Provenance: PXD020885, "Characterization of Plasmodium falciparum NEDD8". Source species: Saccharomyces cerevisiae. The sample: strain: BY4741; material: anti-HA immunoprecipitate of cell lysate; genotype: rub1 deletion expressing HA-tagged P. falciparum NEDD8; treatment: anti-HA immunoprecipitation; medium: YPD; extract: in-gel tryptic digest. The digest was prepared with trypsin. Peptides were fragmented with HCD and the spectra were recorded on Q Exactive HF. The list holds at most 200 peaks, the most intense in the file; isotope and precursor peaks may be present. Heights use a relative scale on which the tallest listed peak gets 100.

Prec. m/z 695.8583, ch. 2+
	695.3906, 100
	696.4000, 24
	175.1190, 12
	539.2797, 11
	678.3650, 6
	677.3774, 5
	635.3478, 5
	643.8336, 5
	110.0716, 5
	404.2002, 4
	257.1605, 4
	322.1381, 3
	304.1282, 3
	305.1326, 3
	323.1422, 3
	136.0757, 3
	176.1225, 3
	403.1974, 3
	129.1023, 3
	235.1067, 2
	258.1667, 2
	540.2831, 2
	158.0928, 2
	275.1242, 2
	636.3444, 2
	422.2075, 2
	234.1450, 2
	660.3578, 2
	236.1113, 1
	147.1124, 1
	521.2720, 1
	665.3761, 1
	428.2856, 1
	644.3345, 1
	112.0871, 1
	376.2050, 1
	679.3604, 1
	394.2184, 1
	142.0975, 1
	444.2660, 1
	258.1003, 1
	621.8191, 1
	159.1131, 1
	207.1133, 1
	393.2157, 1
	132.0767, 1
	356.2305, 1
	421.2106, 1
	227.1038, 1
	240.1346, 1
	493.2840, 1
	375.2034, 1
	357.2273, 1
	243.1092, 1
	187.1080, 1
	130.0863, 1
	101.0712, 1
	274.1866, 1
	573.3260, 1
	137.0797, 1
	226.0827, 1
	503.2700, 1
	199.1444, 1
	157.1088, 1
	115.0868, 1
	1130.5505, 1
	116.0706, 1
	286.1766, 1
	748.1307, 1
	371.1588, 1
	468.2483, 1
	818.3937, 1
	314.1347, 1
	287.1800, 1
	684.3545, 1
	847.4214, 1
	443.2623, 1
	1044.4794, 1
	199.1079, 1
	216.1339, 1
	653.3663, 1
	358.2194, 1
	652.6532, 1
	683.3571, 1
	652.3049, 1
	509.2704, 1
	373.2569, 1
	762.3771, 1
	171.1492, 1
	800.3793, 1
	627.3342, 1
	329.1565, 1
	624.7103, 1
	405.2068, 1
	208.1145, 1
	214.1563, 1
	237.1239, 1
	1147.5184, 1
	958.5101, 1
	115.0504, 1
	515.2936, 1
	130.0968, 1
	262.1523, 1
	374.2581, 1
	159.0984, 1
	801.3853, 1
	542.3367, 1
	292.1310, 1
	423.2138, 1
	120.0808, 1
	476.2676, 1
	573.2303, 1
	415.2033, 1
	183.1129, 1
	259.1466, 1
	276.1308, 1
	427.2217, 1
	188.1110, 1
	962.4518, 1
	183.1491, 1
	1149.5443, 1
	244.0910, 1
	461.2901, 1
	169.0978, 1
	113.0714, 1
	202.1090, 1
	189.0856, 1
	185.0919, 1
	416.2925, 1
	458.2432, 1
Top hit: HHNQTLSPEISK
Est. probability: 90%
Mods: none
Molecular formula: C59H95N19O20
Calculated mass: 1389.7001 Da
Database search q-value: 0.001
From protein: ADP-ribosylation factor guanine nucleotide-exchange factor SEC7 (SEC7, P11075)
Residues: 1249-1260
Protein's organism: Saccharomyces cerevisiae
Observed mass: 1389.702 Da
Fragment ions: 147.1124 -> y1 | 234.1450 -> y2 | 476.2676 -> y4 | 573.3260 -> y5 | 660.3578 -> y6 | 627.3342 -> y11^2 | 275.1242 -> b2 | 818.3937 -> b7 | 1044.4794 -> b9 | 129.1023 -> y1-H2O | 130.0863 -> y1-NH3 | 216.1339 -> y2-H2O | 371.1588 -> b3-H2O | 800.3793 -> b7-H2O | 101.0712 -> imm Q | 110.0716 -> imm H | 276.1308 -> b2 13C | 801.3853 -> b7-H2O 13C